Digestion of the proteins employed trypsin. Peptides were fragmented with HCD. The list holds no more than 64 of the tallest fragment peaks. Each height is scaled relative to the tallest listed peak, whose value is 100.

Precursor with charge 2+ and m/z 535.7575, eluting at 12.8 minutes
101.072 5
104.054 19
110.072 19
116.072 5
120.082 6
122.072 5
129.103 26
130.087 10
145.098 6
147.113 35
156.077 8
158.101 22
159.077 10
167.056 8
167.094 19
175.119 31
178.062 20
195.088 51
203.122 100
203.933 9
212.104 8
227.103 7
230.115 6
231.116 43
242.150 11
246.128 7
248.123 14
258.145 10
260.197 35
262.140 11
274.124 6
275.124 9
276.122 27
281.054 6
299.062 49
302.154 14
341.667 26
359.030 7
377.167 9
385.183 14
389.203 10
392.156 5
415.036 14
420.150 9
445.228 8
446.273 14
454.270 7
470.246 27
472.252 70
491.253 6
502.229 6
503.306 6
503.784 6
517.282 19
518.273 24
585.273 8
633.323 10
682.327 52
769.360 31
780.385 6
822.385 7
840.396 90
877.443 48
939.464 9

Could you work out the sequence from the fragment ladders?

Precursor at m/z 535.7575 and 2+, hence neutral mass 1069.500 Da.

Series: y; read from: C-terminus; start: water plus a proton (19.018):
y1 175.119: +156.101 = R
y? 470.246: +295.127 = a stretch that the mass alone does not identify
y? 585.273: +115.027 = D
y? 682.327: +97.054 = P
y? 769.360: +87.033 = S
y? 840.396: +71.036 = A
y? 939.464: +99.068 = V
What is left from the last y ion to MH+: 131.04 = M

Start at 1.007 (a proton) and follow the b series from the N-terminus:
b2 231.116: +230.109 = a gap, perhaps E + T, or M + V
b3 302.154: +71.038 = A

Partial sequence: MVASPD[295.127 Da]R.

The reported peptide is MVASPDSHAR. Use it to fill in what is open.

295.127: SHA, 295.128 by calculation
Calculated mass 1069.497 Da; observed 1069.500 Da.

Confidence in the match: 99%
What each peak is: 175.12 = y1, 470.25 = y4, 585.27 = y5, 682.33 = y6, 341.67 = y6(2+), 769.36 = y7, 385.18 = y7(2+), 840.40 = y8, 939.46 = y9, 231.12 = b2, 302.15 = b3, 822.39 = y8-H2O, 203.12 = a2, 159.08 = int AS, 258.15 = int VAS, 104.05 = immonium M, 110.07 = immonium H